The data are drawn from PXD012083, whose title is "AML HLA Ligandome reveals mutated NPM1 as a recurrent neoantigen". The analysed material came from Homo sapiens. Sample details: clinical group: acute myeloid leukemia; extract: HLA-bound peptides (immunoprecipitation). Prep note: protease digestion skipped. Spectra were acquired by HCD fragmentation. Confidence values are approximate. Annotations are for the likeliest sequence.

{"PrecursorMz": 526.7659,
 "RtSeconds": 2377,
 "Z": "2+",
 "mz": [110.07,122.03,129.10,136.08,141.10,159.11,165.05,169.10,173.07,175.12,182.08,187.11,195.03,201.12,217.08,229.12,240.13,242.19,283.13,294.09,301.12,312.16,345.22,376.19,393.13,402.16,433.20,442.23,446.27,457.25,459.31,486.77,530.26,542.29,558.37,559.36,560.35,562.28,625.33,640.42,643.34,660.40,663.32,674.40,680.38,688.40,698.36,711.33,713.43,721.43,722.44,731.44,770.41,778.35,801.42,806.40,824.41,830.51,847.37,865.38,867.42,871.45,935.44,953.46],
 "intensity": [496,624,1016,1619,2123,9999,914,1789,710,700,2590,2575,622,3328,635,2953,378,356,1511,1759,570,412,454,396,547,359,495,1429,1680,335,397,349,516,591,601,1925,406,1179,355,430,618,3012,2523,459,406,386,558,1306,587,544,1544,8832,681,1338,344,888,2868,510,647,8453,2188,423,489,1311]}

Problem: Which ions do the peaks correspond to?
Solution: Imm-Y at 136.08 | y1 at 182.08 | a2 at 201.12 | b2 at 229.12 | y2 at 283.13 | internal NGE at 301.12 | internal NGET at 402.16 | y6 at 711.33 | b7 at 770.41 | y7-18 at 806.40 | y7 at 824.41 | b8 at 871.45 | y8-18 at 935.44 | y8 at 953.46

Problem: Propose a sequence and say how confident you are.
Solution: {"VELKNGETY": "very strong"}
Further peaks fit a co-eluting peptide: SVSDTWNSR, 2+, precursor 526.24. Ions: y1 at 175.12 | b2 at 187.11 | y3 at 376.19 | y4 at 562.28 | y5 at 663.32 | y6 at 778.35 | y7 at 865.38